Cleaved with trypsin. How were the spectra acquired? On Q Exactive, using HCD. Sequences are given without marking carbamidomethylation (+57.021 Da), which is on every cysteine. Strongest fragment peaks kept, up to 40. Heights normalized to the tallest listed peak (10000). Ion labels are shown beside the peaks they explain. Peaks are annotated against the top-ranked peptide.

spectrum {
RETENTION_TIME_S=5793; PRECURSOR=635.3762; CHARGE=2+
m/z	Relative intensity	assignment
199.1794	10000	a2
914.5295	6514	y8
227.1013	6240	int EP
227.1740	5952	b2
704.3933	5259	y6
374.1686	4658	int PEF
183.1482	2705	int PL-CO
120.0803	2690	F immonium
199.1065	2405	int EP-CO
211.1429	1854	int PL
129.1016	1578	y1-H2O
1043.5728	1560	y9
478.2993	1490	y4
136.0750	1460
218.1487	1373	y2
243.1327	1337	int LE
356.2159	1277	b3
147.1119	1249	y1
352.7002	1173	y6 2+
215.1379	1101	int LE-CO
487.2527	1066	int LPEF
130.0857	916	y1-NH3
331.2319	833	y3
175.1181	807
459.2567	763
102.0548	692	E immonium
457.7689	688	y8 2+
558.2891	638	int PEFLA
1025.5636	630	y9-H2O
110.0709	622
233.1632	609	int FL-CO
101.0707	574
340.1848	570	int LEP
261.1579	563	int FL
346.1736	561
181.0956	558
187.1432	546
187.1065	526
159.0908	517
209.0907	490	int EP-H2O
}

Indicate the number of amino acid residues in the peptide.
11 residues.

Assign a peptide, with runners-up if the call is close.
ILEPLPEFLAK (confidence 99%)

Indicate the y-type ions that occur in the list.
y1, y2, y3, y4, y6, y8 and y9.

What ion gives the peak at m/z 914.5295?
The signal at m/z 914.5295 is annotated y8: the last 8 residues (PLPEFLAK), charge 1+.